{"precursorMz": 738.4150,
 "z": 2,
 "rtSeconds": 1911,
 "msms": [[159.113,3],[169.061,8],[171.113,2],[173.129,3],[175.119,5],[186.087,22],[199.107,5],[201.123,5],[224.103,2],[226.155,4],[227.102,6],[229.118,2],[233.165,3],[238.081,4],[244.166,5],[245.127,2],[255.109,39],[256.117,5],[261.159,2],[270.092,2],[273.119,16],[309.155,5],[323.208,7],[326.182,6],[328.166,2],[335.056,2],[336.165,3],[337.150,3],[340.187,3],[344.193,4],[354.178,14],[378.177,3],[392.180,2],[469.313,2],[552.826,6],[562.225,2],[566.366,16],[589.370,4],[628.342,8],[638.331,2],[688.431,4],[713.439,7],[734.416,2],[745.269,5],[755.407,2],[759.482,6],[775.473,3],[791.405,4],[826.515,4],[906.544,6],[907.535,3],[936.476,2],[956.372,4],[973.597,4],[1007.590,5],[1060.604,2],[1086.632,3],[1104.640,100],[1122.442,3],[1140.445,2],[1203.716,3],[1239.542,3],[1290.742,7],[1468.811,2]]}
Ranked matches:
  GQSVPTFAVTSLLR 0.99
PTMs: none; Chemical formula: C66H110N18O20; Monoisotopic mass: 1474.8144 Da; Bonds covered: 9 of 13; Measured neutral mass: 1474.815 Da
Interpreted peaks:
y1+ 175.12
y5+ 589.37
y6+ 688.43
y7+ 759.48
y8+ 906.54
y9+ 1007.59
y10+ 1104.64
y10++ 552.83
y11+ 1203.72
y12+ 1290.74
b2+ 186.09
b3+ 273.12
y10-H2O+ 1086.63
b2-NH3+ 169.06
b3-H2O+ 255.11
b4-H2O+ 354.18
a3+ 245.13
int. AV 171.11
int. VT-CO 173.13
int. PT 199.11
int. VT 201.12

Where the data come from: Protein digestion was performed with trypsin. Note that the data were acquired on Orbitrap Exploris 240 with HCD fragmentation.